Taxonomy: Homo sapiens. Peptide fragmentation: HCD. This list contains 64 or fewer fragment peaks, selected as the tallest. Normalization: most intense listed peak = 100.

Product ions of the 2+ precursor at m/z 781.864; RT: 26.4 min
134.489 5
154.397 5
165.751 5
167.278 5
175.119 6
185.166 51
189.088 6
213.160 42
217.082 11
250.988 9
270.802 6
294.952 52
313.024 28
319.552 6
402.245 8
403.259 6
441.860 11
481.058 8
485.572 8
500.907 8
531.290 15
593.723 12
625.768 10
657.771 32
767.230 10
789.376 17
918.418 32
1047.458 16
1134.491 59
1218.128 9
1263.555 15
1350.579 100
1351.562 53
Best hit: VLSESEEEEEGAVR
P(correct): 99%
Competing matches: n/a
Modified residues: none
Molecular formula: C63H103N17O29
Calculated monoisotopic mass: 1561.7108 Da
Share of listed intensity explained: 55%
Backbone bonds with an ion: 8 of 13
Taxon: Homo sapiens
Observed mass: 1561.713 Da
Peak annotations:
* 175.119 = y1
* 185.166 = a2
* 189.088 = internal SE-CO
* 213.160 = b2
* 217.082 = internal SE
* 402.245 = y4
* 531.290 = y5
* 789.376 = y7
* 918.418 = y8
* 1047.458 = y9
* 1134.491 = y10
* 1350.579 = y12